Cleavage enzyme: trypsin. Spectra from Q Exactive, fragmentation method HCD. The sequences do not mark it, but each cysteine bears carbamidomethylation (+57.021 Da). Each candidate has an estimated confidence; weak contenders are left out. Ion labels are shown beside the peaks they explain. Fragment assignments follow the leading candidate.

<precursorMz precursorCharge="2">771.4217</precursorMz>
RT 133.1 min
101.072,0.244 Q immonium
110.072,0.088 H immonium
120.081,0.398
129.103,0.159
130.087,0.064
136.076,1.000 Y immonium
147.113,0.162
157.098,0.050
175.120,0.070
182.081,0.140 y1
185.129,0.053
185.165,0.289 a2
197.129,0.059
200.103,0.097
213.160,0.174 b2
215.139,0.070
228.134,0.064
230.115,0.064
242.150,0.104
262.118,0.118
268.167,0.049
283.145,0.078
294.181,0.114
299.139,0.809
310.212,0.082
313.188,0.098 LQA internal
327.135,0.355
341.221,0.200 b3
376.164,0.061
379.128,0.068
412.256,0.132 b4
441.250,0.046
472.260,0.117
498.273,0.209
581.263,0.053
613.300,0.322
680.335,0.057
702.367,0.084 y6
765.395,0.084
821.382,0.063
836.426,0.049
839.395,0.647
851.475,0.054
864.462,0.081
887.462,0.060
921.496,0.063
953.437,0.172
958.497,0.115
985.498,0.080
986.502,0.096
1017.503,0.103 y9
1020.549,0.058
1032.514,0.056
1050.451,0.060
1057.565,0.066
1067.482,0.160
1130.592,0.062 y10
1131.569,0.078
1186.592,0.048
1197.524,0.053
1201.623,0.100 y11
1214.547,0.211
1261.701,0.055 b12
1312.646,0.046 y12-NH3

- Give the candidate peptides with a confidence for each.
  VLQAIDSIHQVGVY (confident, 99%)

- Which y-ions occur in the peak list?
  y1, y6, y9, y10 and y11.

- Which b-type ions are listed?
  b2, b3, b4 and b12.

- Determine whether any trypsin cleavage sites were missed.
  There are none.